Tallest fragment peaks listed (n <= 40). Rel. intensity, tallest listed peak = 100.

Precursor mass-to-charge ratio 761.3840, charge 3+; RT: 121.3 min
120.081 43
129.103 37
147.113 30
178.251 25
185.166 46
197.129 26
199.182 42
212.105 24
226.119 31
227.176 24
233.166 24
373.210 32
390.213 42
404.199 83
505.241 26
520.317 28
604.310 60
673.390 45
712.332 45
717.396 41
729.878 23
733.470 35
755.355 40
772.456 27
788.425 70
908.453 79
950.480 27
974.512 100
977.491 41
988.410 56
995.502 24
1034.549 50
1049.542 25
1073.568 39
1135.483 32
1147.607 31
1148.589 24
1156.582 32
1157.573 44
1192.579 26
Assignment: VFHQENPQASAVWAIVDSQR - 0.90
Chemical formula: C101H152N30O31; Mass error: +2.7 ppm; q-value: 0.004; Source protein: Endoplasmic reticulum resident protein 44.2 (erp-44.2, Q17688); Protein's organism: Caenorhabditis elegans; Precursor neutral mass: 2281.130 Da; Order not shown by the fragments: V1-N6, P7-V12, S18-R20
Labelled peaks: imm(F) at 120.081; y3 at 390.213; y4 at 505.241; y5 at 604.310; y6 at 717.396; b6 at 755.355; y7 at 788.425; y8 at 974.512

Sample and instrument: Source species: Caenorhabditis elegans. The sample: material: whole body; genotype: wild type; treatment: Pseudomonas lurida MYb11; time: 12 h post L4 (young adult); medium: peptone-free medium plates. Proteins were subjected to digestion with trypsin. Acquisition: HCD on Orbitrap Fusion Lumos.